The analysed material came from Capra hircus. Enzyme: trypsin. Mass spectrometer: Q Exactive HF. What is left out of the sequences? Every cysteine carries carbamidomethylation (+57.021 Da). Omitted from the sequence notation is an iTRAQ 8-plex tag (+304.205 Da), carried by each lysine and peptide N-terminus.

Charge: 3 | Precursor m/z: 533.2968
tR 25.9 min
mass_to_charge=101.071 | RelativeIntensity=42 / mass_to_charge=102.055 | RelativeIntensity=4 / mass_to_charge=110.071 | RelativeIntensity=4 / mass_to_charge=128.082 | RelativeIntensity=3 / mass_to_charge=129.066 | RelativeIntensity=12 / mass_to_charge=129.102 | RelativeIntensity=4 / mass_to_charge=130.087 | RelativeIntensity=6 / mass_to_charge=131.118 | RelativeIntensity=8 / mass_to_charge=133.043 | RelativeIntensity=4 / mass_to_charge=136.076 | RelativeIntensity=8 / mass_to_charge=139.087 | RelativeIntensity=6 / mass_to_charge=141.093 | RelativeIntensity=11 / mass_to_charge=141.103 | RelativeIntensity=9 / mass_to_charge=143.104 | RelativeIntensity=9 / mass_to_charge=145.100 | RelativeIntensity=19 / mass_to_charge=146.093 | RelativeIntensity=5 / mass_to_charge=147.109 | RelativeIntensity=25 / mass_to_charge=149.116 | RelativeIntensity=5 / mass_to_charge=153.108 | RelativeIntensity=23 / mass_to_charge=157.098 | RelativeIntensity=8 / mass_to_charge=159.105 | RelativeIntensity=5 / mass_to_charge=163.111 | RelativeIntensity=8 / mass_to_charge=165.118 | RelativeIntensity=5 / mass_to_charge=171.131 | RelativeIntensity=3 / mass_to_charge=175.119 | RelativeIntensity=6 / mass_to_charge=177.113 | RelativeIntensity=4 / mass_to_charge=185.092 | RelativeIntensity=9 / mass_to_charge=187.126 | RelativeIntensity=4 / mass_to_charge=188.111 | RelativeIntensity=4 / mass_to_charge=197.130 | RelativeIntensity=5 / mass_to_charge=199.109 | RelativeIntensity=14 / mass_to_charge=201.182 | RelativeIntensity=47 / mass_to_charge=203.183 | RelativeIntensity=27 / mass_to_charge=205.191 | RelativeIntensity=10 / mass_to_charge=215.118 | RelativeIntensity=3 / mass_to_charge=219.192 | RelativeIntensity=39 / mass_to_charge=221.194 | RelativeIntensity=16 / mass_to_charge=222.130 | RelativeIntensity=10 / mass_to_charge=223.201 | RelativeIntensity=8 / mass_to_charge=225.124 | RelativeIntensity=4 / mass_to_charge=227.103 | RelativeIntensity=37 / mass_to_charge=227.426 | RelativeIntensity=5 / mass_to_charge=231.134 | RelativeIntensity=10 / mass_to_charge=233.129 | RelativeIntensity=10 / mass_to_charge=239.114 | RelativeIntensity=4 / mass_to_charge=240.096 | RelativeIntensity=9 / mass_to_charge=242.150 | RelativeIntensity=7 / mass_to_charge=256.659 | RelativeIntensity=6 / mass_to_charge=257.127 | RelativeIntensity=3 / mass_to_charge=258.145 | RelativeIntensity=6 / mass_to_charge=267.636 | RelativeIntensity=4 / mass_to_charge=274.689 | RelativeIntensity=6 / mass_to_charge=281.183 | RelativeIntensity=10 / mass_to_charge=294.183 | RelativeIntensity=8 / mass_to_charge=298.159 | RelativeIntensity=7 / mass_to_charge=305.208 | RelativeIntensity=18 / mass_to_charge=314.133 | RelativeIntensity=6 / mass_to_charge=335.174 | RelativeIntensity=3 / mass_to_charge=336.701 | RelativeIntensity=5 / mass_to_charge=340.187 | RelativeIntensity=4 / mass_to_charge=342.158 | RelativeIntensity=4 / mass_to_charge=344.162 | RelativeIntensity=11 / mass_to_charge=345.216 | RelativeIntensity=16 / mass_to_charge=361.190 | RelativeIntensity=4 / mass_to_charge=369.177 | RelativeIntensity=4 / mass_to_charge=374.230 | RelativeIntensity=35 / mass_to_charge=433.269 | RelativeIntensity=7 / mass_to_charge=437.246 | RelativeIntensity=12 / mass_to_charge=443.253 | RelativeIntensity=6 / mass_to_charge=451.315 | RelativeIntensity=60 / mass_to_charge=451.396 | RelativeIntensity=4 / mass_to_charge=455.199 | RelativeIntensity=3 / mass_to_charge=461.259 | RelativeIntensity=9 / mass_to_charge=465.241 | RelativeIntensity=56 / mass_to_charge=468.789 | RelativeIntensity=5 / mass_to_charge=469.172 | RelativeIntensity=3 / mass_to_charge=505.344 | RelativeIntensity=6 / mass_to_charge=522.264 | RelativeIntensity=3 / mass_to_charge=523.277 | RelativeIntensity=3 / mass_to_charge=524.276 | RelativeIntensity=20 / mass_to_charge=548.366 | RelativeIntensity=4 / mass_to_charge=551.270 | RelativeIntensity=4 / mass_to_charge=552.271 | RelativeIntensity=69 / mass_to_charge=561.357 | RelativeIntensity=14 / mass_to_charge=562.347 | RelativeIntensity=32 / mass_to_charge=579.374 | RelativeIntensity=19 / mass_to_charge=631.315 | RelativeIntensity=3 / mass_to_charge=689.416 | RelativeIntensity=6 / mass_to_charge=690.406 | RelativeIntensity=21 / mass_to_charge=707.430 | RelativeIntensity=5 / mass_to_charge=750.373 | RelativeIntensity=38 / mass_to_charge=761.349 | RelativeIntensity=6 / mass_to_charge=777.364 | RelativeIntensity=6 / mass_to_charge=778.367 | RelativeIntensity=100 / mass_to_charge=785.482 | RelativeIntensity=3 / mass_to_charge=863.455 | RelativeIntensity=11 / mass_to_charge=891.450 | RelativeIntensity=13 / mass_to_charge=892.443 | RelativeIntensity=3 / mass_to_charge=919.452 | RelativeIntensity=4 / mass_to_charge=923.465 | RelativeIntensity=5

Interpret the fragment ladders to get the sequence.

With m/z 533.2968 and charge 3+, the precursor has a neutral mass of 1596.869 Da.

Reading from the C-terminal end, the y series starts at water plus a proton (19.018):
y1 451.315: +432.297 = K(+304.21)
y2 579.374: +128.059 = Q
y3 707.430: +128.056 = Q
End of the y ladder to MH+: 890.45 = a gap that this step does not resolve

Take a proton (1.007) as the start and read the b series from the N-terminus:
b1 465.241: +464.234 = C(+57.02) with the terminal +304.21
b2 552.271: +87.030 = S
b4 778.367: +226.096 = a gap (could be E + P, in either order)
b5 891.450: +113.083 = L/I
Remaining mass between the last b ion and MH+ - H2O: 688.42 = a gap that this step does not resolve

Putting the steps together: CS[226.096 Da]LQQK. This is not a full sequence. L = Leu or Ile.

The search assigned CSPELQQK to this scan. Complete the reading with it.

PE accounts for the 226.096 gap (calc. 226.095).
Whole peptide: calculated 1596.876 Da, measured 1596.869.

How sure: 99%
Matched peaks:
451.315,y1
579.374,y2
707.430,y3
465.241,b1
552.271,b2
778.367,b4
891.450,b5
562.347,y2-NH3
689.416,y3-H2O
690.406,y3-NH3
631.315,b3-H2O
437.246,a1
524.276,a2
750.373,a4
863.455,a5
314.133,int SPE
340.187,int PEL
101.071,imm(Q)
102.055,imm(E)
133.043,imm(C(cam))
305.208,intact tag